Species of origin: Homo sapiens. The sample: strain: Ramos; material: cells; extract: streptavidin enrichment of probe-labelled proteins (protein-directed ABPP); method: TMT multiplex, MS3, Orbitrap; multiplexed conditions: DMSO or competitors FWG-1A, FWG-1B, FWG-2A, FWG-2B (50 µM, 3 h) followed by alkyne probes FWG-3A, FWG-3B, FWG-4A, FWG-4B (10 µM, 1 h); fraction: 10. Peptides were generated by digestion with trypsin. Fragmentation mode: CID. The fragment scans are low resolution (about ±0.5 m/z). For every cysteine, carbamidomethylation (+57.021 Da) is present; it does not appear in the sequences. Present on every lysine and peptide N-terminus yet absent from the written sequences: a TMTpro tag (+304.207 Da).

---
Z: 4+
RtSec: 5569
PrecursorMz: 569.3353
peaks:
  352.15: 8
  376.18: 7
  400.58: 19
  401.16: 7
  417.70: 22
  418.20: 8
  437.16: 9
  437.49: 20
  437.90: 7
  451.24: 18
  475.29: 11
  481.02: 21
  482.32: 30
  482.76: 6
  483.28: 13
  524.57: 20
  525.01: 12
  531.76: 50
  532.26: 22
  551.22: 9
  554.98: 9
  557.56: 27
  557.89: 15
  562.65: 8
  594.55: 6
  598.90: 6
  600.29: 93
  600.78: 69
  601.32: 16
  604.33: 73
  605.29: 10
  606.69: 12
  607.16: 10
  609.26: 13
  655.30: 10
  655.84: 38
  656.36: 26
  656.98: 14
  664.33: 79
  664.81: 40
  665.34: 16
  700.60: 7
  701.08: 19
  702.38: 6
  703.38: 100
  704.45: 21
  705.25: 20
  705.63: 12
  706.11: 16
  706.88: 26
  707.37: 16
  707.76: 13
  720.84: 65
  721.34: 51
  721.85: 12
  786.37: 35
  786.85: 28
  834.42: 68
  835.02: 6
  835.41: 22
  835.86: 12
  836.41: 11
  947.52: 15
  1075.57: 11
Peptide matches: {"AVEVMIQHVENLKR": "99%"}
Calculated mass: 2273.3175 Da | Mass error: -2.4 ppm | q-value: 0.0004 | Protein match: Inositol 1,4,5-triphosphate receptor associated 2 (IRAG2, Q12912) | Species: Homo sapiens
Assignments:
b4 703.38
y7 2+ 600.29
y8 2+ 664.33
b3 604.33
b10 2+ or y9 2+ 720.84
y6 2+ 531.76
y10 2+ 786.37
y5 2+ 482.32
b9 2+ 656.36
y4 2+ or b5 2+ 417.70
b4 isotope 704.45
b6 947.52
y11 2+ 835.86
b2 475.29
b7 1075.57
b3 isotope 605.29
b1 376.18
y3-H2O 702.38